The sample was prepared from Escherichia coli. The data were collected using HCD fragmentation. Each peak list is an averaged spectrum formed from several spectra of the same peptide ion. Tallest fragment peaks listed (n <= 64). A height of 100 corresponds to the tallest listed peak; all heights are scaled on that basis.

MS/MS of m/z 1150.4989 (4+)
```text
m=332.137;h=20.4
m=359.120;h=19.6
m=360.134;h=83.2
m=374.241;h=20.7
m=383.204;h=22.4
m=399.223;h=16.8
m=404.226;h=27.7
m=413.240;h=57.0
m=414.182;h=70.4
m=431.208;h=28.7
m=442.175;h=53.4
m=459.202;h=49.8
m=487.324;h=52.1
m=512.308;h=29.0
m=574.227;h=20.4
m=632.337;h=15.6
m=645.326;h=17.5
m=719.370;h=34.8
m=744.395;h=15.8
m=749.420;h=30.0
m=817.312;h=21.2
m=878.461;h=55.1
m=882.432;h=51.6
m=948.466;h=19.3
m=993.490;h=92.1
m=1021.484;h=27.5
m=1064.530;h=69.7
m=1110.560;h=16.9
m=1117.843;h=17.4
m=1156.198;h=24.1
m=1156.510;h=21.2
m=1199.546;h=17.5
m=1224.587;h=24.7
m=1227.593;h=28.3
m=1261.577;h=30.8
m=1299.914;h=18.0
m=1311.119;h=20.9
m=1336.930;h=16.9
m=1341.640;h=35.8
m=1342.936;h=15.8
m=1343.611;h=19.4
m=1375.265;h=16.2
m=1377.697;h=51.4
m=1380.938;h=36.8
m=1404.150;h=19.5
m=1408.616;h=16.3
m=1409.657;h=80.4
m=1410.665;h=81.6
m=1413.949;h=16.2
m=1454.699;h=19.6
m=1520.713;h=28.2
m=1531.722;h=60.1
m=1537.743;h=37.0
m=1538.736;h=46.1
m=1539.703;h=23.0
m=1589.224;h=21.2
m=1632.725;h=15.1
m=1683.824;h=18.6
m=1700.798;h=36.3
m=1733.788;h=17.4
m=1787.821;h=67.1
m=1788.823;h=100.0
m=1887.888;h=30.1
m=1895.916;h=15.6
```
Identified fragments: y3 374.241; y4 487.324; y6 749.420; y7 878.461; y8 993.490; y9 1064.530; y10 1227.593; y11 1341.640; y12 1454.699; y14 1683.824; y16 1895.916; y16++ 948.466; y22++ 1311.119; y23++ 1404.150; y26++ 1531.722; y26+++ 1021.484; y31+++ 1199.546; y32+++ 1261.577; y33+++ 1299.914; y35+++ 1380.938; y36+++ 1413.949; b4 360.134; b5 459.202; b6 574.227; b8 817.312; b5-NH3 442.175; a4 332.137; a5 431.208; DQD internal 359.120
Rank 1: GGNMVDQDWMDSSNPGTWTDESRHPDTQLNYAN[+0.9840]EFDLNIK (high, 99%)
Chemical formula: C195H284N54O72S2 | Calculated mass: 4597.9663 Da | Backbone bonds with an ion: 20 of 39 | Organism: Escherichia coli | Stretches of unproven order: G1-M4, M10-N14, P15-T17, T19-H24, P25-D26, T27-Q28, F35-D36, N38-K40